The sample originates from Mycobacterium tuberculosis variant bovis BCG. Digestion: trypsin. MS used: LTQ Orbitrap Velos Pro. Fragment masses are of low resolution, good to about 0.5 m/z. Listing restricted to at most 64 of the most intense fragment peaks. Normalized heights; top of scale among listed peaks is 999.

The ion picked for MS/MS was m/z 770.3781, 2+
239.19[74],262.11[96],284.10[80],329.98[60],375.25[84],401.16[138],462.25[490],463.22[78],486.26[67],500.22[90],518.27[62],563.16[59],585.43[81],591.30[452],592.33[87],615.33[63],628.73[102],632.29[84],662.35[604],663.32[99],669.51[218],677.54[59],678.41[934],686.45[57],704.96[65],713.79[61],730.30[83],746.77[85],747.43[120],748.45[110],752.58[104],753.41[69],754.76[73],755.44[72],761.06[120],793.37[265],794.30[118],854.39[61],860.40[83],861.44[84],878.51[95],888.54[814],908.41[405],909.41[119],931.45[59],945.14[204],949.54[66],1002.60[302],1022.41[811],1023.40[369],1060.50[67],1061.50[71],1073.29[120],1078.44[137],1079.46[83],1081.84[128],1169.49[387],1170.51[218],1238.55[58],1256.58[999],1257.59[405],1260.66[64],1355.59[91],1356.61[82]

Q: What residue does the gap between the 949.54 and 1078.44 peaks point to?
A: Delta = 128.90; match: glutamate (E) (residue mass 129.04).

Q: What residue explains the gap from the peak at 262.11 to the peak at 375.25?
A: The gap equals 113.14 and corresponds to leucine or isoleucine (L/I), which has a residue mass of 113.08.

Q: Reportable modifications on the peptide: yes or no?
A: No reportable modification.

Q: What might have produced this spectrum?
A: LAVSFNDMAESLSR 99%

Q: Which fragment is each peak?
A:
y2 262.11
b3 284.10
y3 375.25
y4 462.25
y4 M+1 463.22
b5-H2O 500.22
b5 518.27
y10²⁺ 585.43
y5 591.30
y5 M+1 592.33
b6-NH3 615.33
y11²⁺ 628.73
b6 632.29
y6 662.35
y6 M+1 663.32
y12-H2O²⁺ 669.51
y12²⁺ 678.41
y13-H2O²⁺ 704.96
y13²⁺ 713.79
b7-NH3 730.30
b7 747.43
y7 793.37
y7 M+1 794.30
b8-H2O 860.40
b8-NH3 861.44
b8 878.51
y8 908.41
y8 M+1 909.41
b9-H2O 931.45
b9 949.54
y9 1022.41
y9 M+1 1023.40
b10-H2O 1060.50
b10-NH3 1061.50
b10 1078.44
b10 M+1 1079.46
y10 1169.49
y10 M+1 1170.51
y11-H2O 1238.55
y11 1256.58
y11 M+1 1257.59
b12-H2O 1260.66
y12 1355.59
y12 M+1 1356.61

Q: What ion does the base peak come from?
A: Identity of m/z 1256.58: y11 - the last 11 residues (SFNDMAESLSR), charge 1+.